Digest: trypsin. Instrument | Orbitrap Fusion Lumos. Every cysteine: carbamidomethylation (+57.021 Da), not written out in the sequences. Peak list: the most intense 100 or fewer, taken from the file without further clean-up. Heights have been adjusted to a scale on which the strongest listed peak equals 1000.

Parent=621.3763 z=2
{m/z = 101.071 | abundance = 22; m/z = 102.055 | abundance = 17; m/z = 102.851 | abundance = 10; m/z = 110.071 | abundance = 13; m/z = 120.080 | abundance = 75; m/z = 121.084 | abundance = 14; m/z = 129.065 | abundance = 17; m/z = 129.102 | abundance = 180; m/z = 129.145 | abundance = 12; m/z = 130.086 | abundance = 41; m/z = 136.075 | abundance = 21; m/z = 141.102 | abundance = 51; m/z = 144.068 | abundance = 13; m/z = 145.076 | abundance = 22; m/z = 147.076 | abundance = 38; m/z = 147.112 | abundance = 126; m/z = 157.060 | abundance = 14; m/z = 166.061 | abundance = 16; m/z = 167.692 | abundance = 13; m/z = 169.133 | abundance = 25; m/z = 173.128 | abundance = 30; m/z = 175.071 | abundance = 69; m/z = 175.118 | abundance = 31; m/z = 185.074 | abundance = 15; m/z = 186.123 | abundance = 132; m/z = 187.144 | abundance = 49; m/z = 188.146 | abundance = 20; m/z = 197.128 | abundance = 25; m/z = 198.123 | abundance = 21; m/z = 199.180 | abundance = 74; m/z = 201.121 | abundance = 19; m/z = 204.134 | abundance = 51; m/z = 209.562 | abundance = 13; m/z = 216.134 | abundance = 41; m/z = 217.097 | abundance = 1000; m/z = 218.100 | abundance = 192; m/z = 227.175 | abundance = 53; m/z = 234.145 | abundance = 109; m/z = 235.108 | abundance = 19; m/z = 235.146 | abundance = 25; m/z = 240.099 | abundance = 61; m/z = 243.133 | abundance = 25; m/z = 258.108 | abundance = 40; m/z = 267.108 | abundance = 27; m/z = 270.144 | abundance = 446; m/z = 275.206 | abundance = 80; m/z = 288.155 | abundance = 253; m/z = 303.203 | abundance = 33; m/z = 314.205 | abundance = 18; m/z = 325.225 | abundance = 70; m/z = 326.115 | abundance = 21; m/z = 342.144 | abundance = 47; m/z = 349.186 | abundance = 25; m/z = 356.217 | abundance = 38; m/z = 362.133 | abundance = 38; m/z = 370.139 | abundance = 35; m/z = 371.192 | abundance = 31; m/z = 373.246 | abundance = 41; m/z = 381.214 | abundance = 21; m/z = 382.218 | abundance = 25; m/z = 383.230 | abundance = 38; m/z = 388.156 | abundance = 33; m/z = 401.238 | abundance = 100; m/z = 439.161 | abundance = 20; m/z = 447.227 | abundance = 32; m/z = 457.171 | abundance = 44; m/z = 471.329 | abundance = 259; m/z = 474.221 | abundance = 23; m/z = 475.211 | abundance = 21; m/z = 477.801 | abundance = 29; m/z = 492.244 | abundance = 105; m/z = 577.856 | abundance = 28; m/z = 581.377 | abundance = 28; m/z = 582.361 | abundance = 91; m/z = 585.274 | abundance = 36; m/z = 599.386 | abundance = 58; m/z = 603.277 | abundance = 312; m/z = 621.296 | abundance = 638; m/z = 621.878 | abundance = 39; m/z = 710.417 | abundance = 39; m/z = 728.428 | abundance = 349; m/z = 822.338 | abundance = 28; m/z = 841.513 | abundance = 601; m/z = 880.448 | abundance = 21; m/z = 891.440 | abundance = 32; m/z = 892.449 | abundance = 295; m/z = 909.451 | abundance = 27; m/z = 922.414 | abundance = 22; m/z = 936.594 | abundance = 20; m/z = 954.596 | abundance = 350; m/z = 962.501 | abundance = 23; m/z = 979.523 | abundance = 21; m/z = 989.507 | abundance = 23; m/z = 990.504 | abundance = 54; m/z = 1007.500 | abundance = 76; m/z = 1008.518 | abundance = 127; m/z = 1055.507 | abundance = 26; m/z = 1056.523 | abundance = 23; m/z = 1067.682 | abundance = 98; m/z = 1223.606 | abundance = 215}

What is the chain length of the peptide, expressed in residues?
The peptide has 11 residues.

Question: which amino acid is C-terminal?
K, lysine.

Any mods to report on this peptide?
The answer is no.

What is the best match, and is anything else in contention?
* SSLLIEQPVKK (99%)

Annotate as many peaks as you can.
841.513 -> y7, 270.144 -> b3-H2O, 954.596 -> y8, 728.428 -> y6, 471.329 -> y4, 288.155 -> b3, 129.102 -> y1-H2O, 147.112 -> y1, 401.238 -> b4, 1067.682 -> y9, 582.361 -> y5-NH3, 275.206 -> y2, 199.180 -> int. LL-CO, 325.225 -> int. PVK, 175.071 -> b2, 240.099 -> int. EQ-H2O, 599.386 -> y5, 227.175 -> int. LL, 373.246 -> a4, 130.086 -> y1-NH3, 258.108 -> int. EQ, 710.417 -> y6-H2O, 147.076 -> a2, 356.217 -> int. LIE, 383.230 -> b4-H2O, 371.192 -> int. IEQ, 173.128 -> int. SL-CO, 477.801 -> y8^2, 577.856 -> y10^2, 169.133 -> int. PV-CO, 197.128 -> int. PV, 243.133 -> int. IE, 101.071 -> Q immonium, 936.594 -> y8-H2O, 201.121 -> int. SL, 314.205 -> int. SLL, 102.055 -> E immonium, 157.060 -> b2-H2O

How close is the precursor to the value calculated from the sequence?
The deviation from the calculated m/z of 621.3768 is -0.8 ppm.

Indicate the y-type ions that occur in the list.
y1, y2, y4, y5, y6, y7, y8, y9 and y10.

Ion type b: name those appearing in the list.
b2, b3 and b4.